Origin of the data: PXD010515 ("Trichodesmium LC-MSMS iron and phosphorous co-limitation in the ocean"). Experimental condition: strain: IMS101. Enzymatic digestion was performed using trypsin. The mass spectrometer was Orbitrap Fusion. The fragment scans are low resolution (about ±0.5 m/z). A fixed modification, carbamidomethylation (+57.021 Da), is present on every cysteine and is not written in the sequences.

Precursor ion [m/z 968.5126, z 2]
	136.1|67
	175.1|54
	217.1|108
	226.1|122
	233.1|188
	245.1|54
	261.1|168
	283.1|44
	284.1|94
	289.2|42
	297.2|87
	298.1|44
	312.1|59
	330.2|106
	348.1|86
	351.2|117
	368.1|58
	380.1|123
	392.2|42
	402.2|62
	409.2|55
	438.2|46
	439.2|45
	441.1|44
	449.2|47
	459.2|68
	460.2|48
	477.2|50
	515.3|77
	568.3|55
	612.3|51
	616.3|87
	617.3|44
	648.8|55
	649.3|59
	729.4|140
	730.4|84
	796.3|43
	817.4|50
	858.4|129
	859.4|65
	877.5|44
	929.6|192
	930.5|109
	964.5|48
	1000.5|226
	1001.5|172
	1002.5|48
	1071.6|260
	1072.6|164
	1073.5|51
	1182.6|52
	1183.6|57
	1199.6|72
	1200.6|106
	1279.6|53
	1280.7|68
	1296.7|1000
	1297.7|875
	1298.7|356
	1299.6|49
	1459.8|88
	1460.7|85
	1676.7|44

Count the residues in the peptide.
It has 17 residues.

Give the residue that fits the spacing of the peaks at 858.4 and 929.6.
Difference 71.2, in line with alanine (A) (residue mass 71.0).

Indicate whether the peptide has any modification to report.
Negative.

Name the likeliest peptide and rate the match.
FLSEYPQAAAELTLLNR, probability 99%

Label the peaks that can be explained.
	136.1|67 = immonium Y
	175.1|54 = y1
	217.1|108 = ?
	226.1|122 = ?
	233.1|188 = a2
	245.1|54 = ?
	261.1|168 = b2
	283.1|44 = ?
	284.1|94 = ?
	289.2|42 = y2
	297.2|87 = ?
	298.1|44 = ?
	312.1|59 = ?
	330.2|106 = b3-H2O
	348.1|86 = b3
	351.2|117 = ?
	368.1|58 = ?
	380.1|123 = ?
	392.2|42 = ?
	402.2|62 = y3
	409.2|55 = ?
	438.2|46 = ?
	439.2|45 = ?
	441.1|44 = ?
	449.2|47 = a4
	459.2|68 = b4-H2O
	460.2|48 = ?
	477.2|50 = b4
	515.3|77 = y4
	568.3|55 = ?
	612.3|51 = a5
	616.3|87 = y5
	617.3|44 = y5 iso1
	648.8|55 = y12++
	649.3|59 = ?
	729.4|140 = y6
	730.4|84 = y6 iso1
	796.3|43 = ?
	817.4|50 = ?
	858.4|129 = y7
	859.4|65 = y7 iso1
	877.5|44 = ?
	929.6|192 = y8
	930.5|109 = y8 iso1
	964.5|48 = ?
	1000.5|226 = y9
	1001.5|172 = y9 iso1
	1002.5|48 = ?
	1071.6|260 = y10
	1072.6|164 = y10 iso1
	1073.5|51 = ?
	1182.6|52 = y11-NH3
	1183.6|57 = ?
	1199.6|72 = y11
	1200.6|106 = ?
	1279.6|53 = y12-NH3
	1280.7|68 = ?
	1296.7|1000 = y12
	1297.7|875 = y12 iso1
	1298.7|356 = ?
	1299.6|49 = ?
	1459.8|88 = y13
	1460.7|85 = y13 iso1
	1676.7|44 = ?

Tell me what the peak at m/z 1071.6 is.
m/z 1071.6 = y10; the last 10 residues (AAAELTLLNR), charge 1+.